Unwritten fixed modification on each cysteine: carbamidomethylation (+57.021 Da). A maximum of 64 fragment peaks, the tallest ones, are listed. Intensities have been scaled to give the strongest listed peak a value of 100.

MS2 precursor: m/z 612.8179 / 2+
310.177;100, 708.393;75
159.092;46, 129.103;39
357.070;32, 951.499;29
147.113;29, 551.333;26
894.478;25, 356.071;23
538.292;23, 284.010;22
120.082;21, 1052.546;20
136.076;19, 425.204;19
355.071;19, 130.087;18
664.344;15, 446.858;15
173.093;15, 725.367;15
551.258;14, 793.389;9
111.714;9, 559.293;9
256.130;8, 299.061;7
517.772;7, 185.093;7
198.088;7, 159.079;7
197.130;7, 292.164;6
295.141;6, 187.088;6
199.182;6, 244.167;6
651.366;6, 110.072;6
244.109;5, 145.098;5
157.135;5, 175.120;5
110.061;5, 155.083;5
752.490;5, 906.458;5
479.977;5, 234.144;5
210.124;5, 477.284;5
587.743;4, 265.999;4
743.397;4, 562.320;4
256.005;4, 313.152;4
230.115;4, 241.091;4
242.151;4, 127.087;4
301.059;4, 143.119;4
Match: ATTGWGLLDYK
P(correct): 0.99
Modified residues: none; Monoisotopic mass: 1223.6186 Da; Share of listed intensity explained: 58%; Bonds covered: 9 of 10; Residues the ladder does not order: A1-T2
Annotated peaks:
129.103 y1-18
130.087 y1-17
136.076 Imm-Y
145.098 a2
147.113 y1
155.083 b2-18
159.079 internal-TG
159.092 Imm-W
173.093 b2
244.109 internal-GW
256.130 b3-18
292.164 y2-18
310.177 y2
313.152 b4-18
425.204 y3
517.772 y9-18^2+
538.292 y4
651.366 y5
708.393 y6
894.478 y7
951.499 y8
1052.546 y9

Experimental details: Organism(s): Homo sapiens. Ions fragmented via HCD.